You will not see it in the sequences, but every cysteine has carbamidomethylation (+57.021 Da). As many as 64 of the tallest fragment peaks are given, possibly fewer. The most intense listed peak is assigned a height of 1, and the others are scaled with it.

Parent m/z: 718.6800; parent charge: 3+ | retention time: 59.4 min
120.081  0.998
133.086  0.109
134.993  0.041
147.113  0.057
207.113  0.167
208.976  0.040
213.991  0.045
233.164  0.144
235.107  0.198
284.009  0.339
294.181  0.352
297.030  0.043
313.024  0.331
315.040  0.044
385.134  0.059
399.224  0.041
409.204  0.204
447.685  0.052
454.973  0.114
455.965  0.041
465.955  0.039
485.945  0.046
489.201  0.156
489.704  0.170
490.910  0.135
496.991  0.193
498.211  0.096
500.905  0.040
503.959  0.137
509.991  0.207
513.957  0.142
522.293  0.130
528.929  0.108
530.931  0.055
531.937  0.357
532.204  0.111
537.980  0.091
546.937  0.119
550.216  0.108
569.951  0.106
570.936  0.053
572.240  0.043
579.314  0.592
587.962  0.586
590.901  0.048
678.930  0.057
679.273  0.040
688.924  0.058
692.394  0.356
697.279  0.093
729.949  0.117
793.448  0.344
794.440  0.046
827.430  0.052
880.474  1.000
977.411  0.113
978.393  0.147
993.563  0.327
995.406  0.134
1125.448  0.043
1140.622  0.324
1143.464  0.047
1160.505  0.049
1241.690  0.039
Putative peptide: FSEDAFN(deam)TTFISTIGIDFK
Est. probability: 0.85
Runners-up: FSEDAFNTTFISTIGIDFK as its M+1 isotope (0.15)
Modified residues: deamidation on N7
Theoretical neutral mass: 2153.0205 Da
Precursor mass error: -1.1 ppm
Matched intensity: 52%
Backbone bonds with an ion: 14 of 18
Source protein: Ras-related protein Rab-8B (RAB8B, Q92930)
Position in protein: 28-46
Stretches of unproven order: F1-S2, E3-A5, N7-T8
Assignments, assuming the first: 147.113 [y1], 294.181 [y2], 409.204 [y3], 522.293 [y4], 579.314 [y5], 692.394 [y6], 793.448 [y7], 880.474 [y8], 993.563 [y9], 1140.622 [y10], 1241.690 [y11], 235.107 [b2], 550.216 [b5], 697.279 [b6], 532.204 [b5-H2O], 679.273 [b6-H2O], 1143.464 [b10-H2O], 207.113 [a2], 399.224 [internal IGID], 120.081 [imm(F)]

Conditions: Sample species: Homo sapiens. Digested with trypsin. Fragmentation type: HCD.